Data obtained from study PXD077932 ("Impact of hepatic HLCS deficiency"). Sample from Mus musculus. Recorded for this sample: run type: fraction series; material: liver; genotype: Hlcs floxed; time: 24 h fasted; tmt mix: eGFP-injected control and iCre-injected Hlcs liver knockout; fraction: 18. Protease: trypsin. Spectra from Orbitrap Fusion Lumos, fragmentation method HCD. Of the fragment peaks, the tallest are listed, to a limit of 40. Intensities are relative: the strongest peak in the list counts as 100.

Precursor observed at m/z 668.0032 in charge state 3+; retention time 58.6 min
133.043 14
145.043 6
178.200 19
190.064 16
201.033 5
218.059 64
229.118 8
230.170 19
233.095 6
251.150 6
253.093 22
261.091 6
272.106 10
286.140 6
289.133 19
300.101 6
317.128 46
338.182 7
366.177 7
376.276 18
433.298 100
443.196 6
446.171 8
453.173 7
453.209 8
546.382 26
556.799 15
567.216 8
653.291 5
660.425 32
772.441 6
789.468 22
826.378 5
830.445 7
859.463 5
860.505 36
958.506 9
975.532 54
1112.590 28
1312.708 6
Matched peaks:
mz,ion
376.276,y(1)
433.298,y(2)
546.382,y(3)
660.425,y(4)
789.468,y(5)
860.505,y(6)
975.532,y(7)
1112.590,y(8)
556.799,y(8)^2
1312.708,y(10)
218.059,b(2)
317.128,b(3)
446.171,b(4)
772.441,y(5)-NH3
958.506,y(7)-NH3
133.043,a(1)
190.064,a(2)
289.133,a(3)
229.118,internal VE
233.095,internal EM-CO
251.150,internal LH
253.093,internal HD
261.091,internal EM
286.140,internal GVE
338.182,internal SLH
366.177,internal LHD
453.173,internal HDAE
453.209,internal SLHD
230.170,whole tag
Peptide call: C[+57.0215]GVEMLSLHDAENIGK[+229.1629] [0.99]
Mods: carbamidomethylation on C1 and a TMT 6/10/11-plex tag on K16
Precursor error: +0.8 ppm
Protein: Long-chain-fatty-acid--CoA ligase 5 (Acsl5, Q8JZR0)
Protein positions: 226-241
Taxon: Mus musculus
Observed mass: 2000.988 Da